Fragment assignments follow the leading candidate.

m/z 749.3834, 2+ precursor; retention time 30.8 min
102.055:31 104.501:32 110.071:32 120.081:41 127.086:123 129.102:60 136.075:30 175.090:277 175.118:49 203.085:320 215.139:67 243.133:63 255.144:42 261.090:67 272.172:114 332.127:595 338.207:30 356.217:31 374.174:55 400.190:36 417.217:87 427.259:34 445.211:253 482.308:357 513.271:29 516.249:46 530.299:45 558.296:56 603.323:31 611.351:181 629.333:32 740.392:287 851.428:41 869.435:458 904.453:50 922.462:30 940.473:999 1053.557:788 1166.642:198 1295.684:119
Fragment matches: y(1) (175.118), y(2) (272.172), y(4) (482.308), y(5) (611.351), y(6) (740.392), y(7) (869.435), y(8) (940.473), y(9) (1053.557), y(10) (1166.642), y(11) (1295.684), b(2) (203.085), b(3) (332.127), b(4) (445.211), b(5) (558.296), b(6) (629.333), y(2)-NH3 (255.144), y(7)-H2O (851.428), y(8)-H2O (922.462), a(2) (175.090), a(4) (417.217), a(5) (530.299), internal-EI-CO (215.139), internal-EI (243.133), internal-ME (261.090), internal-EIL-H2O (338.207), internal-EIL (356.217), internal-MEI (374.174), Imm-E (102.055)
Peptide: AMEILAEEEPLPR, very high
Mods: none | Calculated mass: 1496.7545 Da | Precursor mass error: -1.5 ppm | Share of listed intensity explained: 91% | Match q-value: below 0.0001 | Observed mass: 1496.752 Da | Stretches of unproven order: A1-M2, P10-L11

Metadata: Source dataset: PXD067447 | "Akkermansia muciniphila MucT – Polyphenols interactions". Taxon: Akkermansia muciniphila ATCC BAA-835. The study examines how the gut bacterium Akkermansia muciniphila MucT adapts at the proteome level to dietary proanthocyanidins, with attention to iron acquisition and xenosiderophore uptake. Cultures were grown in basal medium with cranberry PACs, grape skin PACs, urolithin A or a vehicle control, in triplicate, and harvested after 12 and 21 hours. Sample details: strain: MucT (ATCC BAA-835); material: cells; medium: basal medium; treatment: vehicle control; time: 21 h. Protease: trypsin. Instrument used: Orbitrap Exploris 480. Fragmentation used: HCD.